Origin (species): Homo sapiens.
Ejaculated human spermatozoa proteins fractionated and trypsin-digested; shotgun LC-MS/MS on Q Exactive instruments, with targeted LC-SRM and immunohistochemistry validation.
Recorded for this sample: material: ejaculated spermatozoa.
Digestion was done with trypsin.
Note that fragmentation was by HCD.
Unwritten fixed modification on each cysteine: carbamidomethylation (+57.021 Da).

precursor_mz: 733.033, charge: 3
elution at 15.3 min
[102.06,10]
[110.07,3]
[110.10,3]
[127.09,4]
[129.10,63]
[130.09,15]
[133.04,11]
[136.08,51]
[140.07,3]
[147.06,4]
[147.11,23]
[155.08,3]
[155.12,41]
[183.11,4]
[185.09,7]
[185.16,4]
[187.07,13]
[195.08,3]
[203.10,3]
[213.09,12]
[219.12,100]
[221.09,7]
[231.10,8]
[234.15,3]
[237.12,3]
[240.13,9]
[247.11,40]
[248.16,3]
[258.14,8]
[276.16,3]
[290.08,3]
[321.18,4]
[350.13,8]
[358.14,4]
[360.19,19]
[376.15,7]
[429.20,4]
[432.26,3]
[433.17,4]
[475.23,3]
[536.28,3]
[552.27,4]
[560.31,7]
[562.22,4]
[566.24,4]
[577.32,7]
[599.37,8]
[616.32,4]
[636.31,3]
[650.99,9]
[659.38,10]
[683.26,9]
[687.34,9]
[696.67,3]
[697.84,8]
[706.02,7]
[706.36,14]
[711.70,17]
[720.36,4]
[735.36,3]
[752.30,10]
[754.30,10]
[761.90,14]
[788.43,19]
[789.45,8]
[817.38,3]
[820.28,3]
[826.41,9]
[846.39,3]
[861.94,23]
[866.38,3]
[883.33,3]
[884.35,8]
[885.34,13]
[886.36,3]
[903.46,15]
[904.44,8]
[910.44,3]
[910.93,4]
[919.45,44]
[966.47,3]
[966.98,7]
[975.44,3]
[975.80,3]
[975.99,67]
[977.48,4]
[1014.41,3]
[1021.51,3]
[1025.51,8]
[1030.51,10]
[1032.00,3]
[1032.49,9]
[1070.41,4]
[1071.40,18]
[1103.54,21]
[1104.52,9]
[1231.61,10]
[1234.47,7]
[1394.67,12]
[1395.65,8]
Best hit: M[+15.9949]VLDAEKYKAEDEVQREK - almost certain, 99%
Theoretical neutral mass: 2196.0732 Da
Cleavages seen: 17 of 17
Organism: Homo sapiens
Measured neutral mass: 2196.077 Da
Residues the ladder does not order: none
Assignments: 147.11 [y1], 276.16 [y2], 432.26 [y3], 560.31 [y4], 659.38 [y5], 788.43 [y6], 903.46 [y7], 1032.49 [y8], 1103.54 [y9], 552.27 [y9++], 1231.61 [y10], 616.32 [y10++], 1394.67 [y11], 697.84 [y11++], 761.90 [y12++], 826.41 [y13++], 861.94 [y14++], 919.45 [y15++], 975.99 [y16++], 650.99 [y16+++], 1025.51 [y17++], 247.11 [b2], 360.19 [b3], 475.23 [b4], 966.47 [b8], 129.10 [y1-H2O], 130.09 [y1-NH3], 258.14 [y2-H2O], 910.44 [y15-H2O++], 910.93 [y15-NH3++], 966.98 [y16-H2O++], 183.11 [b2-CH4SO], 219.12 [a2], 711.70 [prec-CH4SO+++], 187.07 [DA internal], 429.20 [LDAE internal], 102.06 [imm(E)], 136.08 [imm(Y)]